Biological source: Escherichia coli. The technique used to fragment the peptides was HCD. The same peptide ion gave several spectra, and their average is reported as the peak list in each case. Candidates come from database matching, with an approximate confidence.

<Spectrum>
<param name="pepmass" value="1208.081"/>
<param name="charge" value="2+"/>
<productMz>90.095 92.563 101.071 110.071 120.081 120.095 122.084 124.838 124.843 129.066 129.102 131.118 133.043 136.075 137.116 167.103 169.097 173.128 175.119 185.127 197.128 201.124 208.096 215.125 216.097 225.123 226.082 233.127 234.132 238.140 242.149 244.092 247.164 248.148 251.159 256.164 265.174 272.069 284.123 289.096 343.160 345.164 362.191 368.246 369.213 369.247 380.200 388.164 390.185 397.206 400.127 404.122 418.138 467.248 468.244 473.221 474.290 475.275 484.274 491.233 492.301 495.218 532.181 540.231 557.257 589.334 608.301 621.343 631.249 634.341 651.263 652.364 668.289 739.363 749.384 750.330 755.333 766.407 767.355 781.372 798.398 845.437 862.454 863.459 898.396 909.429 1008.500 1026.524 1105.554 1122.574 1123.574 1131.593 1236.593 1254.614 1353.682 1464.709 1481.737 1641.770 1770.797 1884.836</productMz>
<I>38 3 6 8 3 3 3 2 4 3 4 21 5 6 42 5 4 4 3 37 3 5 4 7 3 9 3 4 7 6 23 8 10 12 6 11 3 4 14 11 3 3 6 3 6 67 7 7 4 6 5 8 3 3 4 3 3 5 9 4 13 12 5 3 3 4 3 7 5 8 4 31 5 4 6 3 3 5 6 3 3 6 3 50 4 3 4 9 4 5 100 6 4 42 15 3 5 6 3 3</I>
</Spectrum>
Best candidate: LQKNEC[+57.0215]QVM[+57.0215]PYPNPAD[+57.0215]IAR[+57.0215] (doubtful); else LQKNE[+57.0215]C[+57.0215]QVM[+57.0215]PYPNPADIAR[+57.0215] (doubtful); else LQK[+57.0215]NEC[+57.0215]QVM[+57.0215]PYPNPADIAR[+57.0215] (doubtful)
Peak annotations (best match):
mz,ion
101.071,immonium Q
133.043,immonium C(cam)
136.075,immonium Y
225.123,b2-NH3+
242.149,b2+
467.248,b4-NH3+
484.274,b4+
557.257,y9-NH3++
739.363,y6-NH3+
749.384,y12-NH3++
755.333,b6-H2O+
1641.770,b13-H2O+